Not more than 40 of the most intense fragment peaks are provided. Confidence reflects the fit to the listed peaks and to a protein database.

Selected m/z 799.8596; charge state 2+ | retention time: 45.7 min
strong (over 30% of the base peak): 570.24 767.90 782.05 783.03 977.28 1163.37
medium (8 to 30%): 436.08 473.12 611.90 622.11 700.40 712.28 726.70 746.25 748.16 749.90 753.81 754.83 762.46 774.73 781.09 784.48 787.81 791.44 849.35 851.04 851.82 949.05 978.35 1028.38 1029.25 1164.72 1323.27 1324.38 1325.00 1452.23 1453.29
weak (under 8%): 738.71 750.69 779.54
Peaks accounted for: y3 (436.08) | y4 (622.11) | b5 (748.16) | y5 (749.90) | b6 (849.35) | y6 (851.04) | b7 (977.28) | b7 M+1 (978.35) | b8 (1163.37) | b9 (1323.27) | b9 M+1 (1324.38) | b10 (1452.23)
Putative peptide: [TMT6plex]-AQDGFTQWC[Carbamidomethyl]EQ, 0.99
PTMs: a TMT 6/10/11-plex tag on the N-terminus and carbamidomethylation on C9; Molecular formula: C66[13C]4H100N17[15N]O23S; Share of listed intensity explained: 34%; Cleavages seen: 6 of 10; Source protein: GRB10-interacting GYF protein 2 (GIGYF2, Q6Y7W6); Position in protein: 1131-1141; Species: Homo sapiens; Precursor neutral mass: 1597.705 Da

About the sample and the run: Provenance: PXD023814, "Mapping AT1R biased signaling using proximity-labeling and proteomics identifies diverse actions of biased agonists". Source species: Homo sapiens. Sample conditions: material: cells (streptavidin-enriched proximity-labeled proteins); genotype: doxycycline-inducible AT1R-APEX overexpression; extract: biotin-streptavidin enrichment; method: TMT multiplexed labeling, Orbitrap. Enzyme used for proteolysis: trypsin. These are CID spectra. The fragment scans are low resolution (about ±0.5 m/z).